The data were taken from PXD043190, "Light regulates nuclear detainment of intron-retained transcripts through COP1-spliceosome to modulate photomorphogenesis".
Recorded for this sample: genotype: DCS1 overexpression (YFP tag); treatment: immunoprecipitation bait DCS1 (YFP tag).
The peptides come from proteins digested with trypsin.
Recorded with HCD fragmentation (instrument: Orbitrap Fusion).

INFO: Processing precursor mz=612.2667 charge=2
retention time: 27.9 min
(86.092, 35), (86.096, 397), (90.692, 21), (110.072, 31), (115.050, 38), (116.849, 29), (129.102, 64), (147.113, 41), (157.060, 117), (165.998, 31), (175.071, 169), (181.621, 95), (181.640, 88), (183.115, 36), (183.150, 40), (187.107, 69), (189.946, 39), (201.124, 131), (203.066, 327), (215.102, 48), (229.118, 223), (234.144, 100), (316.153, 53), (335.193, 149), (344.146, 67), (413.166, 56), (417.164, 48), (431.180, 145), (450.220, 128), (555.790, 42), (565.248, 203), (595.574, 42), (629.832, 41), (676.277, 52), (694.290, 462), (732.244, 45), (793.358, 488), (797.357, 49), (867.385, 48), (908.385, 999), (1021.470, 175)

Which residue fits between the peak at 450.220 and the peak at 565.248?
The residue mass of aspartate (D) is 115.027, which matches the gap of 115.028.

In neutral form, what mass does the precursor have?
Mass (neutral) 1222.519 Da, computed as (m/z − 1.00728) × 2.

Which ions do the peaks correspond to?
y1 147.11 | y2 234.14 | y3 335.19 | y4 450.22 | y5 565.25 | y6 694.29 | y7 793.36 | y8 908.39 | y9 1021.47 | b2 203.07 | b3 316.15 | b4 431.18 | y1-18 129.10 | y6-18 676.28 | b4-18 413.17 | a2 175.07 | internal DV-28 187.11 | internal DI-28 201.12 | internal DV 215.10 | internal DI 229.12 | internal DID 344.15 | imm L/I 86.10

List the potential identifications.
SDIDVEDDTSK
Confidence: confident, 99%